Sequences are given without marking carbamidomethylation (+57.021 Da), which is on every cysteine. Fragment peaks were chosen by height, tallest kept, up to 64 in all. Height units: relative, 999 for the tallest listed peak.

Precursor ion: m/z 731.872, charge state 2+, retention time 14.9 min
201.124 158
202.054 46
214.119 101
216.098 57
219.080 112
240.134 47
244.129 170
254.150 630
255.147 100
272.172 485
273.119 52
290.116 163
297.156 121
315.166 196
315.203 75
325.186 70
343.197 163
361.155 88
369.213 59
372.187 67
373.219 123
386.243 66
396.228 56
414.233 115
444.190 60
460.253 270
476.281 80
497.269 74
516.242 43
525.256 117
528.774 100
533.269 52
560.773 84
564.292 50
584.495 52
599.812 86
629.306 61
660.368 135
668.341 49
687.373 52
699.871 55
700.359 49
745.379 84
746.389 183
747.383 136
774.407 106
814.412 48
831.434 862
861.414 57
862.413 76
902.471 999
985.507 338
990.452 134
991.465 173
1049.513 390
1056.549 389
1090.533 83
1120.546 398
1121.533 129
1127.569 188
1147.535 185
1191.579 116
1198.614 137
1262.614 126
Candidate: VTAAAM[Oxidation]AGNK[Lactyl]STPR
Posterior probability: 75%
Alternatives: something unlisted (confidence 25%)
Labelled peaks: 902.471 y8, 831.434 y7, 254.150 b3-H2O, 272.172 y2, 1120.546 y10, 1049.513 y9, 1056.549 y10-CH4SO, 985.507 y9-CH4SO, 460.253 y4, 315.166 int(NK[Lactyl]), 1127.569 b12-CH4SO, 244.129 int(TAA), 343.197 b4, 290.116 int(AAM[Oxidation]), 201.124 b2, 1198.614 y12-CH4SO, 660.368 y5, 1262.614 y12, 373.219 y3, 525.256 y9(2+), 1191.579 b12, 414.233 b5, 219.080 int(AM[Oxidation]), 774.407 y6, 214.119 int(AAA), 255.147 y2-NH3, 528.774 y10-CH4SO(2+), 361.155 int(AAAM[Oxidation]), 560.773 y10(2+), 1090.533 b11, 315.203 a4, 497.269 b6-CH4SO, 325.186 b4-H2O, 372.187 int(GNK[Lactyl]), 386.243 a5, 396.228 b5-H2O, 699.871 p-CH4SO(2+), 814.412 y7-NH3, 516.242 y9-H2O(2+)

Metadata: The sample analysed here came from Homo sapiens. Sample details: strain: HepG2; material: cells; health: hepatoblastoma; genotype: SIRT1 knockout; extract: lysine lactylation peptide enrichment (pan anti-Kla). Digestion of the proteins employed trypsin. MS2 spectra: HCD, acquired on Q Exactive HF.